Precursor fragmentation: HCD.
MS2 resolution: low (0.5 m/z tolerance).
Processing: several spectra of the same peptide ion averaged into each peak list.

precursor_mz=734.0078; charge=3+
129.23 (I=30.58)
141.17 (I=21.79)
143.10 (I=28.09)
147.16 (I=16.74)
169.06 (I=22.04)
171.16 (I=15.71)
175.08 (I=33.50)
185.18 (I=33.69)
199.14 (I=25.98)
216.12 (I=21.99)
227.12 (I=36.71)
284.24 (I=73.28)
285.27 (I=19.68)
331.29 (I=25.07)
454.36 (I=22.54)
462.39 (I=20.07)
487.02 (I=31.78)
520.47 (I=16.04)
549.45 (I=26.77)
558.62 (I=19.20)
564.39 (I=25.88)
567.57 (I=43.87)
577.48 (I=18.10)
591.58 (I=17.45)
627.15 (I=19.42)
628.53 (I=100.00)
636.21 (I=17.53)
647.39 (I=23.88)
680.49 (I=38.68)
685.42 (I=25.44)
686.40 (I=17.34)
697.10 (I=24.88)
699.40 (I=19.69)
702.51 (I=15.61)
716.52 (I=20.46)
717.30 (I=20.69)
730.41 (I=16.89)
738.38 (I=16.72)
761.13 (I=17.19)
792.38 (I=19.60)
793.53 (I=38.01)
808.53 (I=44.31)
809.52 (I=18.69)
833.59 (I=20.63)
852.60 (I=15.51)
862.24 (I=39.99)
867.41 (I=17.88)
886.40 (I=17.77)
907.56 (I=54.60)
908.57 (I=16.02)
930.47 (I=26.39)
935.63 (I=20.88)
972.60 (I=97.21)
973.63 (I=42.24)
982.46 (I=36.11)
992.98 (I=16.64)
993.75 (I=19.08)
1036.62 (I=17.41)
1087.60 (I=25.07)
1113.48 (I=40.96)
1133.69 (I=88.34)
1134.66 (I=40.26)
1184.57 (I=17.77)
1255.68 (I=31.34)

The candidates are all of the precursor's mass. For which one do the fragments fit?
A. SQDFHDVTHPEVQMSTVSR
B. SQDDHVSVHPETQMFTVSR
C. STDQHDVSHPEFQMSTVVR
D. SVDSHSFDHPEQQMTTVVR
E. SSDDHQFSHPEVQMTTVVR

A fits best. b and y ion matches: 23 for A, 10 for B, 2 for C, 1 for D and 1 for E.

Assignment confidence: almost certain
Peaks accounted for:
175.08	y1+
462.39	y4+
549.45	y5+
680.49	y6+
808.53	y7+
907.56	y8+
454.36	y8++
1036.62	y9+
1133.69	y10+
567.57	y10++
636.21	y11++
793.53	y14++
862.24	y15++
935.63	y16++
992.98	y17++
216.12	b2+
331.29	b3+
730.41	b6+
930.47	b8+
697.10	b12++
761.13	b13++
199.14	b2-NH3+
647.39	b11++ or b17+++
809.52	y7+ 13C
908.57	y8+ 13C
1134.66	y10+ 13C